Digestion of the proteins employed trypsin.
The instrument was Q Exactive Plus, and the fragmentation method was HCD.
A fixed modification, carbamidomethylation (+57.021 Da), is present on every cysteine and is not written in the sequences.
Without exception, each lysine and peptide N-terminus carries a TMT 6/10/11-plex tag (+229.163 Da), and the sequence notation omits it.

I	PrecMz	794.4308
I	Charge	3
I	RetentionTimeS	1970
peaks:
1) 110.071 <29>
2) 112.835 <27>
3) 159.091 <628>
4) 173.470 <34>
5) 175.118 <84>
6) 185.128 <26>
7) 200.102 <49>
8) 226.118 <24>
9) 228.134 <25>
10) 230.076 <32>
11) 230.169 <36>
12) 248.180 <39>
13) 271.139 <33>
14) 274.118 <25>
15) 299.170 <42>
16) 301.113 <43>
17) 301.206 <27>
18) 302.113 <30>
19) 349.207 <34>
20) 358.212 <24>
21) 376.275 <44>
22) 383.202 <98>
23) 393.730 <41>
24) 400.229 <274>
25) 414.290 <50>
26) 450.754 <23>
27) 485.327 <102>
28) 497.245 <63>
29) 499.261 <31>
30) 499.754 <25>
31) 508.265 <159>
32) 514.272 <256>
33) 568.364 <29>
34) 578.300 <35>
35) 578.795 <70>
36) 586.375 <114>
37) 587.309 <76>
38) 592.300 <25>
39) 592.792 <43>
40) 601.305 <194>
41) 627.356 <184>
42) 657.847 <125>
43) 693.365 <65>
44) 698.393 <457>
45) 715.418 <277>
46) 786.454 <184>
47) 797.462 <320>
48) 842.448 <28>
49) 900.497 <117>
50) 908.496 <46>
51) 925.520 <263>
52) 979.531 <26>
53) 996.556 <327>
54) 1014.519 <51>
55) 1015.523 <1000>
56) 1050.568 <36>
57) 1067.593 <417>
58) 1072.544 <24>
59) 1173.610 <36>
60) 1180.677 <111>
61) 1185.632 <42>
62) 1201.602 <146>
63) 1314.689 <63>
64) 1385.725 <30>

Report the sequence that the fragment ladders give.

Given a precursor m/z of 794.4308 and a charge of 3+, the neutral mass equals 2380.271 Da.

Take water plus a proton (19.018) as the start and read the y series from the C-terminus:
y1 175.118: +156.100 = R
y3 400.229: +225.111 = maybe P + Q; order not shown
y4 514.272: +114.043 = N
y5 627.356: +113.084 = L/I
y6 698.393: +71.037 = A
y7 797.462: +99.069 = V
y8 925.520: +128.058 = Q
y9 996.556: +71.036 = A
y10 1067.593: +71.037 = A
y11 1180.677: +113.084 = L/I
Subtract the last y ion from the whole peptide (MH+): 1200.60 = residues not identified by this step

b-ion ladder, read starting at the N-terminus, from a single proton (1.007):
b1 301.206: +300.199 = A with the terminal +229.16
b2 414.290: +113.084 = L/I
b3 485.327: +71.037 = A
b4 586.375: +101.048 = T
b5 715.418: +129.043 = E
b6 786.454: +71.036 = A
b7 900.497: +114.043 = N
b8 1015.523: +115.026 = D
b9 1201.602: +186.079 = W
b10 1314.689: +113.087 = L/I
b11 1385.725: +71.036 = A

These steps get as far as ALATEANDWLAAQVALN[225.111]R, leaving the gaps open. L stands for leucine or isoleucine, which have the same mass.

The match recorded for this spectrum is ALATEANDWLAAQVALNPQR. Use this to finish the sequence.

- PQ: calculated 225.111, observed 225.111
The peptide's calculated mass is 2380.270 Da.

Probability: 99%
Assigned peaks:
ion	m/z
y1	175.118
y3	400.229
y4	514.272
y5	627.356
y6	698.393
y7	797.462
y8	925.520
y9	996.556
y10	1067.593
y11	1180.677
b1	301.206
b2	414.290
b3	485.327
b4	586.375
b5	715.418
b6	786.454
b7	900.497
b8	1015.523
b9	1201.602
b10	1314.689
b11	1385.725
y3-NH3	383.202
y4-NH3	497.245
y8-NH3	908.496
y9-NH3	979.531
y10-NH3	1050.568
b4-H2O	568.364
a9	1173.610
internal LA	185.128
internal AQ	200.102
internal PQ	226.118
internal QV	228.134
internal ND	230.076
internal AAQ	271.139
internal DW-CO	274.118
internal AQV	299.170
internal AND	301.113
internal DW	302.113
imm W	159.091
whole tag	230.169